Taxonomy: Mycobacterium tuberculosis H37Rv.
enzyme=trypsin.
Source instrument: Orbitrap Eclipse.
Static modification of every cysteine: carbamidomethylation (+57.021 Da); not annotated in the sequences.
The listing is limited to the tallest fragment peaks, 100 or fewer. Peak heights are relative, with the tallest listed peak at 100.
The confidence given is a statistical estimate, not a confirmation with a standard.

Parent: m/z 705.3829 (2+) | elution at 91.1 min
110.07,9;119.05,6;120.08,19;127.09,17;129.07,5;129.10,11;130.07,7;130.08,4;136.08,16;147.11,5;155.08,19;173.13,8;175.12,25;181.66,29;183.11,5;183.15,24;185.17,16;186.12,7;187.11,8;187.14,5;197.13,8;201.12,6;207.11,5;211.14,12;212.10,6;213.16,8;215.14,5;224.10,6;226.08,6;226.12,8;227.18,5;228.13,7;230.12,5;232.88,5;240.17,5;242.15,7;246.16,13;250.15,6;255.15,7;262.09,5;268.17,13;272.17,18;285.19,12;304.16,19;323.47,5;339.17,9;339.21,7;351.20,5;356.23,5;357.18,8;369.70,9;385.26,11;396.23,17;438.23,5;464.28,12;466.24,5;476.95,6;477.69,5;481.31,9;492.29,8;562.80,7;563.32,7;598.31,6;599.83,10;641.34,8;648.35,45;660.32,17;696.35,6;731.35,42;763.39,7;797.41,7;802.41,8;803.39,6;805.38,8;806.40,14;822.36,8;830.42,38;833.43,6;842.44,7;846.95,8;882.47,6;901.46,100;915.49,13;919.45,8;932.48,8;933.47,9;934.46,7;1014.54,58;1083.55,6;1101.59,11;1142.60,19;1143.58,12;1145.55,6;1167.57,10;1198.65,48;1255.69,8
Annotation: 175.12 [y1 +R]; 272.17 [y2 +P]; 385.26 [y3 +L]; 660.32 [y5 +CD]; 731.35 [y6 +A]; 830.42 [y7 +V]; 901.46 [y8 +A]; 1014.54 [y9 +I]; 1142.60 [y10 +Q]; 1255.69 [y11 +L]; 155.08 [b2 +GP]; 268.17 [b3 +L]; 396.23 [b4 +Q]; 255.15 [y2-NH3]; 357.18 [y6-H2O^2+]; 562.80 [y10-H2O^2+]; 250.15 [b3-H2O]; 492.29 [b5-NH3]; 563.32 [b6-NH3]; 127.09 [a2]; 240.17 [a3]; 242.15 [int. AVA]; 339.21 [int. PLQ]
Peptide: GPLQIAVACDLPR, 99%
PTMs: only the fixed ones; Formula: C61H104N18O18S; Mass error: +1.1 ppm; Matched intensity: 40%; Bonds covered: 10 of 12; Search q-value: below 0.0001; Taxon: Mycobacterium tuberculosis; Observed mass: 1408.751 Da; Order not fixed by the main ion series: G1-P2, C9-D10